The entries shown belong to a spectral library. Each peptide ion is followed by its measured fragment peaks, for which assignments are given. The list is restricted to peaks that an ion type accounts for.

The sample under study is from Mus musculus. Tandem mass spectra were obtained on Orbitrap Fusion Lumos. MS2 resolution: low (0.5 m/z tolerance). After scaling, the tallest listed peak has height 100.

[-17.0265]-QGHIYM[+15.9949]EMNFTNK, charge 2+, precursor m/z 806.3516
129.12 : 38 "y1-H2O+", 136.14 : 8 "imm. Y", 147.14 : 16 "y1+", 169.14 : 6 "b2+", 243.16 : 6 "y2-H2O+", 244.18 : 17 "y2-NH3+", 261.16 : 19 "y2+", 278.21 : 38 "a3+",
306.19 : 100 "b3+", 344.20 : 7 "y3-H2O+", 362.18 : 12 "y3+", 391.19 : 65 "a4+", 419.17 : 38 "b4+", 420.25 : 6 "b4+ M+1", 509.24 : 16 "y4+", 554.26 : 16 "a5+",
582.21 : 23 "b5+", 605.24 : 7 "y5-H2O+", 606.24 : 8 "y5-NH3+", 623.27 : 9 "y5+", 729.40 : 9 "b6+", 754.31 : 7 "y6+", 858.30 : 12 "b7+", 859.25 : 7 "b7+ M+1",
1103.44 : 7 "b9+"
Posterior probability: 99%

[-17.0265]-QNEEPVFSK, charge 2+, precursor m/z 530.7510
120.21 : 9 "imm. F", 147.16 : 30 "y1+", 209.07 : 28 "b2-NH3+", 226.12 : 45 "b2+", 234.19 : 48 "y2+", 289.32 : 11 "y5++", 327.15 : 15 "a3+", 337.15 : 15 "b3-H2O+",
338.13 : 66 "b3-NH3+", 355.12 : 35 "b3+", 356.18 : 7 "b3+ M+1", 381.22 : 93 "y3+", 382.23 : 13 "y3+ M+1", 467.14 : 9 "b4-NH3+", 480.31 : 19 "y4+", 481.24 : 6 "y4+ M+1",
484.17 : 10 "b4+", 559.34 : 7 "y5-H2O+", 577.38 : 100 "y5+", 578.40 : 30 "y5+ M+1", 817.45 : 20 "y7-H2O+"
Posterior probability: 99%

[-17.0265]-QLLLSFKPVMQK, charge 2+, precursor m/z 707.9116
129.11 : 75 "y1-H2O+", 147.14 : 29 "y1+", 197.19 : 27 "a2+", 207.14 : 8 "b2-H2O+", 225.12 : 8 "b2+", 257.18 : 21 "y2-H2O+", 258.17 : 34 "y2-NH3+", 275.18 : 13 "y2+",
310.20 : 18 "a3+", 338.21 : 49 "b3+", 406.23 : 35 "y3+", 407.17 : 11 "y3+ M+1", 439.34 : 7 "y7++", 451.32 : 23 "b4+", 520.23 : 21 "b5-H2O+", 521.13 : 7 "b5-H2O+ M+1",
538.34 : 12 "b5+", 539.34 : 17 "y9++", 585.29 : 18 "y5-NH3+", 586.26 : 7 "y5-NH3+ M+1", 602.30 : 100 "y5+", 603.28 : 35 "y5+ M+1", 730.39 : 18 "y6+", 731.37 : 10 "y6+ M+1",
877.45 : 19 "y7+", 878.53 : 7 "y7+ M+1", 910.47 : 9 "b8+", 947.48 : 7 "y8-NH3+", 964.53 : 40 "y8+", 965.57 : 22 "y8+ M+1", 1077.58 : 11 "y9+", 1078.60 : 7 "y9+ M+1"
Posterior probability: 99%

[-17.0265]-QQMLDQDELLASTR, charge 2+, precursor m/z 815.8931
157.08 : 15 "y1-H2O+", 175.12 : 56 "y1+", 212.14 : 15 "a2+", 222.15 : 17 "b2-H2O+", 240.14 : 97 "b2+", 259.18 : 14 "y2-NH3+", 276.13 : 31 "y2+", 343.21 : 19 "a3+",
346.13 : 17 "y3-NH3+", 363.24 : 47 "y3+", 371.16 : 100 "b3+", 372.21 : 27 "b3+ M+1", 434.29 : 82 "y4+", 435.22 : 19 "y4+ M+1", 456.24 : 15 "a4+", 484.17 : 23 "b4+",
547.28 : 46 "y5+", 548.26 : 17 "y5+ M+1", 660.28 : 42 "y6+", 661.37 : 15 "y6+ M+1", 789.45 : 58 "y7+", 790.54 : 18 "y7+ M+1", 904.53 : 44 "y8+", 905.58 : 12 "y8+ M+1",
1032.47 : 37 "y9+", 1147.63 : 71 "y10+", 1148.56 : 43 "y10+ M+1"
Posterior probability: 99%